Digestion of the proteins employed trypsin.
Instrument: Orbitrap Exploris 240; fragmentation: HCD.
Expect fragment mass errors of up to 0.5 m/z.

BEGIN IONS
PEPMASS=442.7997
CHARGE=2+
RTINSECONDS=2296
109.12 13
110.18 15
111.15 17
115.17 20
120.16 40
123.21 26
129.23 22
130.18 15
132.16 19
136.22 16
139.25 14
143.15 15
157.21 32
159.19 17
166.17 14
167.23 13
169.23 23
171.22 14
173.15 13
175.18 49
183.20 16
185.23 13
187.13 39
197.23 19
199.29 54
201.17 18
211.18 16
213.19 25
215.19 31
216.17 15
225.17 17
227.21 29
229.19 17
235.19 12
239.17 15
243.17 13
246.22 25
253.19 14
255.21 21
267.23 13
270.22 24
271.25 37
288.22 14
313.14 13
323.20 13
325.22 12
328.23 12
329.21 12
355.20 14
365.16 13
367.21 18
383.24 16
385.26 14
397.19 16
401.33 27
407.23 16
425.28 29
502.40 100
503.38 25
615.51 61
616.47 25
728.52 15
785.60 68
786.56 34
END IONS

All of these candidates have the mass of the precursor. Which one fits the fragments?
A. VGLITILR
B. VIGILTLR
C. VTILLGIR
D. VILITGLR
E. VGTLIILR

A: VGLITILR.

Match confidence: high, 99%
Fragment assignments: 175.18 y1, 288.22 y2, 401.33 y3, 502.40 y4, 615.51 y5, 728.52 y6, 785.60 y7, 157.21 b2, 270.22 b3, 271.25 y2-NH3, 129.23 a2, 383.24 b4 or y3-H2O, 503.38 y4 isotope, 616.47 y5 isotope, 786.56 y7 isotope